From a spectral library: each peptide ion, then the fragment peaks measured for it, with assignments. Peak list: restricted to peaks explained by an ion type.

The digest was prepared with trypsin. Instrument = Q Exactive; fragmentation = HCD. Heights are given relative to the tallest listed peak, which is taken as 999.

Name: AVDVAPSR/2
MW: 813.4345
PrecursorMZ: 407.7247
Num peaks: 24
143.118 564 a2
158.092 12 y1-NH3
169.097 20 internal AP
171.112 208 b2
175.119 85 y1
185.092 21 internal PS
187.107 107 internal VD-CO
215.102 79 internal VD
245.124 17 y2-NH3
262.151 11 y2
286.139 219 b3
341.191 17 y3-H2O
342.176 182 y3-NH3
357.214 17 a4
359.203 204 y3
385.208 10 b4
412.228 15 y4-H2O
413.213 48 y4-NH3
430.240 354 y4
529.308 385 y5
626.322 30 y6-H2O
627.314 36 y6-NH3
644.334 999 y6
743.403 11 y7
Assignment confidence: 99%

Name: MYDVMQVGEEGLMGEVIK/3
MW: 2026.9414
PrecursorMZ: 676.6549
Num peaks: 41
147.113 225 y1
159.076 148 internal GE-CO
187.071 538 internal GE
187.108 50 internal DV-CO
215.103 90 internal DV
231.117 80 internal VM
241.082 101 internal EE-H2O
259.093 95 internal EE
260.107 334 internal MQ
260.197 288 y2
267.116 453 a2
279.098 98 internal YD
286.140 379 internal VGE
295.110 171 b2
298.104 112 internal GEE-H2O
316.114 144 internal GEE
318.111 253 internal MGE
346.143 142 internal DVM
359.173 181 internal VMQ
359.265 225 y3
378.167 129 internal YDV
399.225 113 internal GEVI
410.138 871 b3
415.185 47 internal VGEE
417.180 214 internal MGEV
474.203 112 internal DVMQ
481.212 243 a4
488.309 123 y4
509.205 467 b4
545.330 999 y5
640.246 232 b5
768.303 326 b6
789.454 274 y7
846.476 925 y8
867.378 135 b7
924.401 90 b8
957.509 129 y9-H2O
975.516 422 y9
1104.565 170 y10
1161.583 433 y11
1260.655 138 y12
Assignment confidence: 99%

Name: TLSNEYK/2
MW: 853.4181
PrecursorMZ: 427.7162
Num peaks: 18
147.112 64 y1
187.144 999 a2
202.082 109 internal SN
215.139 67 b2
244.093 20 internal NE
292.164 29 y2-H2O
310.175 240 y2
313.115 11 internal SNE-H2O
331.124 241 internal SNE
421.207 72 y3-H2O
439.218 41 y3
494.187 28 internal SNEY
536.237 10 y4-NH3
553.263 38 y4
622.282 19 y5-H2O
623.269 29 y5-NH3
640.292 604 y5
753.374 44 y6
Assignment confidence: 99%

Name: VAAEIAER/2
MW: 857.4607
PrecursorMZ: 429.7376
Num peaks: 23
143.081 37 internal AA
143.117 348 a2
158.091 15 y1-NH3
171.112 342 b2
173.092 90 internal AE-CO
175.118 212 y1
201.086 120 internal AE
242.149 64 b3
272.123 49 internal AAE
287.135 42 y2-NH3
304.160 34 y2
314.170 46 internal AEI
358.171 80 y3-NH3
371.192 17 b4
375.197 205 y3
385.205 17 internal AAEI
471.253 31 y4-NH3
488.280 432 y4
599.314 58 y5-H2O
617.322 284 y5
688.359 999 y6
741.385 17 y7-H2O
759.397 566 y7
Assignment confidence: 99%